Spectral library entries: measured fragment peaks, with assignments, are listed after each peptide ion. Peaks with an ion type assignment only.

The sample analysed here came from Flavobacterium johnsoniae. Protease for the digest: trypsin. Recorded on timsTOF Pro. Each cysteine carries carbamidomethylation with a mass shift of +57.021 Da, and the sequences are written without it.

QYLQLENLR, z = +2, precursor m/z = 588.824
388.187 (rel. int. 249) b(3)-17
405.213 (rel. int. 261) b(3)
516.242 (rel. int. 161) b(4)-17
531.285 (rel. int. 725) y(4)
579.819 (rel. int. 547) p-18(2+)
580.312 (rel. int. 470) p-17(2+)
644.374 (rel. int. 530) y(5)
755.404 (rel. int. 340) y(6)-17
772.433 (rel. int. 1000) y(6)
885.510 (rel. int. 357) y(7)
1048.588 (rel. int. 125) y(8)
Match confidence: confident

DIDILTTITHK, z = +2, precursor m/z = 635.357
201.125 (rel. int. 172) a(2)
229.117 (rel. int. 56) b(2)
266.162 (rel. int. 99) y(2)-18
284.175 (rel. int. 34) y(2)
326.132 (rel. int. 42) b(3)-18
344.143 (rel. int. 767) b(3)
429.232 (rel. int. 232) a(4)
455.273 (rel. int. 58) y(8)-17(2+)
457.229 (rel. int. 401) b(4)
498.303 (rel. int. 108) y(4)
512.297 (rel. int. 63) y(9)-18(2+)
581.341 (rel. int. 63) y(5)-18
599.354 (rel. int. 139) y(5)
626.843 (rel. int. 36) p-17(2+)
671.349 (rel. int. 111) b(6)
682.388 (rel. int. 39) y(6)-18
700.402 (rel. int. 579) y(6)
795.468 (rel. int. 85) y(7)-18
813.480 (rel. int. 908) y(7)
926.566 (rel. int. 184) y(8)
1024.566 (rel. int. 34) y(9)-17
1041.591 (rel. int. 1000) y(9)
Match confidence: confident

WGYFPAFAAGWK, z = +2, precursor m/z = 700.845
244.107 (rel. int. 145) b(2)
407.171 (rel. int. 291) b(3)
458.235 (rel. int. 31) internal PAFAA
679.352 (rel. int. 46) y(6)
692.335 (rel. int. 172) p-17(2+)
847.444 (rel. int. 1000) y(8)
869.382 (rel. int. 33) b(7)
994.517 (rel. int. 271) y(9)
1157.573 (rel. int. 109) y(10)
1214.584 (rel. int. 141) y(11)
1400.682 (rel. int. 267) p
Match confidence: confident

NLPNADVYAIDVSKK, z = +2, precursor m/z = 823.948
283.140 (rel. int. 37) internal PNA
461.316 (rel. int. 35) y(4)
497.240 (rel. int. 30) internal PNADV
558.331 (rel. int. 17) y(5)-18
576.336 (rel. int. 32) y(5)
608.278 (rel. int. 21) b(6)-17
689.432 (rel. int. 60) y(6)
760.464 (rel. int. 19) y(7)
923.528 (rel. int. 42) y(8)
1022.589 (rel. int. 65) y(9)
1419.755 (rel. int. 1000) y(13)
Match confidence: probable